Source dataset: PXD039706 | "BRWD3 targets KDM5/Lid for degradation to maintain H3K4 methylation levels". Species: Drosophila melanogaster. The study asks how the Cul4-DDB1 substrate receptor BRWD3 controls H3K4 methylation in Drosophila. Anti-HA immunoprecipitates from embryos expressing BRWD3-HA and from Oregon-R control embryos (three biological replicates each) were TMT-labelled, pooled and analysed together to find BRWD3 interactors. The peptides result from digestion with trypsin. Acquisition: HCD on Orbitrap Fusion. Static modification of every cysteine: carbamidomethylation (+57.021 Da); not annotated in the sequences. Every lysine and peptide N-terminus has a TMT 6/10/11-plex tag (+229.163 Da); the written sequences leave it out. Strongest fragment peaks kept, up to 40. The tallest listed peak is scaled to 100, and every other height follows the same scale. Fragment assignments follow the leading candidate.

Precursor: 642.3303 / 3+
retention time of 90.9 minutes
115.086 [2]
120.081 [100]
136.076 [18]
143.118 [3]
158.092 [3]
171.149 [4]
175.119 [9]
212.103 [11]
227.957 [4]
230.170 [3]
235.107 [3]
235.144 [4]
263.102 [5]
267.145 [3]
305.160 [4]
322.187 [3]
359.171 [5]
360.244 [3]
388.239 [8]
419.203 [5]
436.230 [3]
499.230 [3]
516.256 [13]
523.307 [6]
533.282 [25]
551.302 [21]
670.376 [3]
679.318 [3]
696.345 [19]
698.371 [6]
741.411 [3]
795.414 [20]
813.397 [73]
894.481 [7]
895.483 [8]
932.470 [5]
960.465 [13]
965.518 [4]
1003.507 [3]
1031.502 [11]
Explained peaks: 120.081 (imm(F)) | 813.397 (b5) | 533.282 (y4) | 551.302 (b3) | 795.414 (y6) | 696.345 (y5) | 136.076 (imm(Y)) | 516.256 (y4-NH3) | 960.465 (b6) | 1031.502 (b7) | 212.103 (internal PN) | 175.119 (y1) | 895.483 (y7 M+1) | 388.239 (b2) | 894.481 (y7) | 698.371 (b4) | 523.307 (a3) | 263.102 (internal FD) | 932.470 (a6) | 419.203 (y3-NH3) | 359.171 (internal PNF) | 305.160 (y2-NH3) | 965.518 (y8) | 267.145 (y4^2+) | 679.318 (y5-NH3) | 322.187 (y2) | 230.170 (cleaved tag) | 1003.507 (a7) | 360.244 (a2) | 436.230 (y3) | 670.376 (a4) | 235.107 (internal FD-CO) | 158.092 (y1-NH3)
Leading candidate: GTYFDFAVVYPNFR
Reliability: confident
Matched intensity: 95%
Cleavages seen: 12 of 13
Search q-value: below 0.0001
Protein's organism: Drosophila melanogaster
Measured neutral mass: 1923.969 Da
Stretches of unproven order: G1-T2